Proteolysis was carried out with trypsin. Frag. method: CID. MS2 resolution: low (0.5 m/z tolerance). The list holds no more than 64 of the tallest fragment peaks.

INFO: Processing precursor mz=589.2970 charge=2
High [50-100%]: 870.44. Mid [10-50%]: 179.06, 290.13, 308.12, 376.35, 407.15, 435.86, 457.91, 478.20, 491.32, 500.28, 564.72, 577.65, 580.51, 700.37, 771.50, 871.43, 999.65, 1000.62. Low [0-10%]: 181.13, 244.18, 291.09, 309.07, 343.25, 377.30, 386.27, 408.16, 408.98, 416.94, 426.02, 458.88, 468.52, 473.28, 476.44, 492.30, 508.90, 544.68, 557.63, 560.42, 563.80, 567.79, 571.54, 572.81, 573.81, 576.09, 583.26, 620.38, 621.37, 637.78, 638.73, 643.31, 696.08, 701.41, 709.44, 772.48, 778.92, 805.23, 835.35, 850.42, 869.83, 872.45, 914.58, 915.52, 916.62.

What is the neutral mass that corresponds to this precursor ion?
1176.579 Da; that is (m/z − 1.00728) times 2.

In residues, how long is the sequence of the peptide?
8 amino acid residues.

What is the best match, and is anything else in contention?
(+229.16)-INGWAVEC(+57.02)
Conf.: 99%

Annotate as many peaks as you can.
179.06 y1, 290.13 y2-H2O, 308.12 y2, 343.25 b1, 407.15 y3, 408.16 y3 iso1, 478.20 y4, 580.51 prec-H2O 2+, 700.37 b4, 701.41 b4 iso1, 771.50 b5, 772.48 b5 iso1, 835.35 y7, 870.44 b6, 871.43 b6 iso1, 999.65 b7, 1000.62 b7 iso1

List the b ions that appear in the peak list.
b1, b4, b5, b6 and b7.

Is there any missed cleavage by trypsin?
Count: 0.

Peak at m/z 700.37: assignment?
m/z 700.37 is b4: the first 4 residues (INGW), charge 1+.